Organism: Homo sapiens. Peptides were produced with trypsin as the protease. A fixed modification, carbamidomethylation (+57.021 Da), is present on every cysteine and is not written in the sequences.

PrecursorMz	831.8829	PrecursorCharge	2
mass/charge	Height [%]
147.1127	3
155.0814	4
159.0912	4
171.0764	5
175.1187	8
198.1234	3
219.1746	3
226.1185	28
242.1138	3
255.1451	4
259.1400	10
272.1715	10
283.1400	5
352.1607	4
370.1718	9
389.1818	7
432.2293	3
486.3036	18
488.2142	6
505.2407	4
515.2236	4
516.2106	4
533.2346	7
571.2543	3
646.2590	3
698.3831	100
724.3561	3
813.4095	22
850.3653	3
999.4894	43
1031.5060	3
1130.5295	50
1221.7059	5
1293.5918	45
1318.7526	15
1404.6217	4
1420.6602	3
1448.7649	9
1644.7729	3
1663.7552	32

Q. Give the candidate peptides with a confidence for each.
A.
1) SGPQYMWDPDTLPR, 0.99

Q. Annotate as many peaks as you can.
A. [(155.0814, "int. GP"), (159.0912, "Imm-W"), (175.1187, "y1"), (198.1234, "int. PQ-CO"), (226.1185, "int. PQ"), (242.1138, "b3"), (255.1451, "y2-NH3"), (272.1715, "y2"), (283.1400, "int. GPQ"), (352.1607, "b4-H2O"), (370.1718, "b4"), (389.1818, "int. PQY"), (486.3036, "y4"), (505.2407, "a5"), (515.2236, "b5-H2O"), (516.2106, "b5-NH3"), (533.2346, "b5"), (646.2590, "b6-H2O"), (698.3831, "y6"), (813.4095, "y7"), (999.4894, "y8"), (1130.5295, "y9"), (1293.5918, "y10"), (1404.6217, "y11-NH3")]

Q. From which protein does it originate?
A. Gasdermin-A (GSDMA, Q96QA5), residues 414 to 427.

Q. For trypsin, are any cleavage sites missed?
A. Count: 0.